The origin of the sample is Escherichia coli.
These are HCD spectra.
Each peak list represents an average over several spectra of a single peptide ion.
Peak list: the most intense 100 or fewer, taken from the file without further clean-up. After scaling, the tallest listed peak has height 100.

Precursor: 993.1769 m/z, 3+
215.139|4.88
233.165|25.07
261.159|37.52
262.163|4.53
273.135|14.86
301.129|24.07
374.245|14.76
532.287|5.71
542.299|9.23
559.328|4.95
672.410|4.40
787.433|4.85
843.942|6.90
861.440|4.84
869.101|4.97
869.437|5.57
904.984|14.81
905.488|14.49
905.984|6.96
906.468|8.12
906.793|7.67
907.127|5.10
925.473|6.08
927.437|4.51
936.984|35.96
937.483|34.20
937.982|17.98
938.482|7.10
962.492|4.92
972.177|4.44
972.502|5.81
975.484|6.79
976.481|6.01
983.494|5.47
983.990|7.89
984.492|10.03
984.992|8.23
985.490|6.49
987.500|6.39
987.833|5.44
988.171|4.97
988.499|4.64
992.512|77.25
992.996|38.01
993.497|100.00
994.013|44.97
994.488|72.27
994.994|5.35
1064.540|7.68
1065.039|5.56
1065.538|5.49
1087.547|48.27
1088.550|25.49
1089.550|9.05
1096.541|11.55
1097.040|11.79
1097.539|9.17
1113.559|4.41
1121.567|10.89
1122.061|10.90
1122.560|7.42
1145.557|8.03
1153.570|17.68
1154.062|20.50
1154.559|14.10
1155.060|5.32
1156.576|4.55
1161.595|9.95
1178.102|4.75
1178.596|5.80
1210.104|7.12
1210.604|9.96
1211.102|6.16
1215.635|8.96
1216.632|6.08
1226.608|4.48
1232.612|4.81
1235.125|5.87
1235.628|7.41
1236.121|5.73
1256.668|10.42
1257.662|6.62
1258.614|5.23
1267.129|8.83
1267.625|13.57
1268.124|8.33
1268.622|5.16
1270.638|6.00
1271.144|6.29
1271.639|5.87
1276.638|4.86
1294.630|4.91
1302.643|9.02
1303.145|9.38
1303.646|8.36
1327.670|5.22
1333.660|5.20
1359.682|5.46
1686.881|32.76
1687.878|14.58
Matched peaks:
- y7, 861.440
- y9, 1087.547
- y10, 1215.635
- y16 2+, 936.984
- y19 2+, 1096.541
- y20 2+, 1153.570
- y21 2+, 1210.104
- y22 2+, 1267.129
- y23 2+, 1302.643
- y24 3+, 906.468
- b2, 261.159
- b3, 374.245
- b5, 559.328
- b6, 672.410
- y14-H2O 2+, 843.942
- y16-CH4SO 2+, 904.984
- y19-CH4SO 2+, 1064.540
- y20-CH4SO 2+, 1121.567
- y21-CH4SO 2+, 1178.102
- y22-CH4SO 2+, 1235.125
- y22-NH3 2+, 1258.614
- y23-CH4SO 2+, 1270.638
- b5-NH3, 542.299
- a2, 233.165
- precursor-NH3 3+, 987.500
- b2 M+1, 262.163
- y16-CH4SO 2+ M+1, 905.488
- y16-CH4SO 2+ M+2, 905.984
- y24 3+ M+1, 906.793
- y24 3+ M+2, 907.127
- y16 2+ M+1, 937.483
- y16 2+ M+2, 937.982
- y16 2+ M+3, 938.482
- precursor-NH3 3+ M+1, 987.833
- precursor-NH3 3+ M+2, 988.171
- precursor-NH3 3+ M+3, 988.499
- y19-CH4SO 2+ M+1, 1065.039
- y19-CH4SO 2+ M+2, 1065.538
- y9 M+1, 1088.550
- y9 M+2, 1089.550
- y19 2+ M+1, 1097.040
- y19 2+ M+2, 1097.539
- y20-CH4SO 2+ M+1, 1122.061
- y20-CH4SO 2+ M+2, 1122.560
- y20 2+ M+1, 1154.062
- y20 2+ M+2, 1154.559
- y20 2+ M+3, 1155.060
- y21-CH4SO 2+ M+1, 1178.596
- y21 2+ M+1, 1210.604
- y21 2+ M+2, 1211.102
- y10 M+1, 1216.632
- y22-CH4SO 2+ M+1, 1235.628
- y22-CH4SO 2+ M+2, 1236.121
- y22 2+ M+1, 1267.625
- y22 2+ M+2, 1268.124
- y22 2+ M+3, 1268.622
- y23-CH4SO 2+ M+1, 1271.144
- y23-CH4SO 2+ M+2, 1271.639
- y23 2+ M+1, 1303.145
- y23 2+ M+2, 1303.646
Putative peptide: FLLANLNGFDPAKDM(ox)VKPEEMVVLDR (90%)
Modified residues: oxidation on M15 | Elemental formula: C133H213N33O40S2 | Bonds covered: 10 of 25